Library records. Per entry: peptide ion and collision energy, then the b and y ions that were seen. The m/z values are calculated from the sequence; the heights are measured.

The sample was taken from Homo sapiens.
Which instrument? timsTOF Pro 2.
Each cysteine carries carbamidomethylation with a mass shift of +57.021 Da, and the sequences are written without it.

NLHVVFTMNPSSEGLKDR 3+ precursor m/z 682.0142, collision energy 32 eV
[290.146, 1066] y2
[365.193, 4365] b3
[406.227, 4265] b7 2+
[418.241, 3452] y3
[446.230, 5229] y8 2+
[464.262, 5635] b4
[494.757, 8120] y9 2+
[528.768, 4265] b9 2+
[531.325, 2996] y4
[551.778, 1270] y10 2+
[563.330, 3757] b5
[577.295, 762] b10 2+
[588.346, 3655] y5
[617.298, 6294] y11 2+
[620.811, 2183] b11 2+
[667.822, 1776] y12 2+
[710.398, 2996] b6
[717.389, 2437] y6
[741.356, 4822] y13 2+
[790.891, 6699] y14 2+
[804.421, 4163] y7
[811.446, 3757] b7
[840.425, 5684] y15 2+
[891.453, 6499] y8
[908.954, 5176] y16 2+
[935.462, 2335] b17 2+
[942.487, 2385] b8
[965.496, 609] y17 2+
[988.506, 10000] y9
[1056.530, 2335] b9
[1102.549, 1776] y10
[1233.589, 1320] y11
[1456.689, 1625] b13

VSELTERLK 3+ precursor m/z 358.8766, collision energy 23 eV
[260.197, 7788] y2
[380.240, 10000] y6 2+
[444.761, 5674] y7 2+
[488.277, 7690] y8 2+
[530.282, 4905] b5
[646.388, 8750] y5
[759.472, 1058] y6

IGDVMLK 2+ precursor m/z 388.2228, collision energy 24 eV
[260.197, 884] y2
[286.140, 860] b3
[385.208, 627] b4
[391.237, 1351] y3
[490.306, 123] y4
[516.249, 676] b5
[605.333, 1990] y5
[662.354, 10000] y6

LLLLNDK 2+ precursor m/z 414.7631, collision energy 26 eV
[227.175, 3738] b2
[262.140, 1555] y2
[340.259, 2181] b3
[376.183, 4443] y3
[489.267, 5435] y4
[602.351, 10000] y5
[715.435, 7515] y6

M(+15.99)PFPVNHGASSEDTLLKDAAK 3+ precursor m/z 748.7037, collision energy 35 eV
[245.095, 2354] b2
[289.187, 3660] y3
[392.164, 6538] b3
[404.214, 3464] y4
[430.266, 4836] y8 2+
[448.708, 4771] b8 2+
[484.226, 10000] b9 2+
[487.779, 5557] y9 2+
[527.742, 2484] b10 2+
[532.309, 2942] y5
[571.258, 4119] b11 2+
[595.817, 6797] y11 2+
[639.333, 5884] y12 2+
[645.393, 3792] y6
[693.293, 4182] b13 2+
[702.328, 3398] b6
[703.362, 3857] y14 2+
[743.817, 4771] b14 2+
[758.477, 3269] y7
[771.892, 1372] y15 2+
[800.359, 4707] b15 2+
[828.913, 5752] y16 2+
[839.387, 3005] b7
[856.901, 3987] b16 2+
[859.525, 3203] y8
[878.447, 3921] y17 2+
[896.408, 4509] b8
[926.974, 7188] y18 2+
[974.552, 1635] y9
[1000.508, 3987] y19 2+
[1049.034, 4968] y20 2+
[1049.499, 1765] b20 2+
[1103.594, 2942] y10
[1190.626, 1372] y11
[1270.552, 2615] b12
[1277.658, 2876] y12
[1405.717, 1569] y14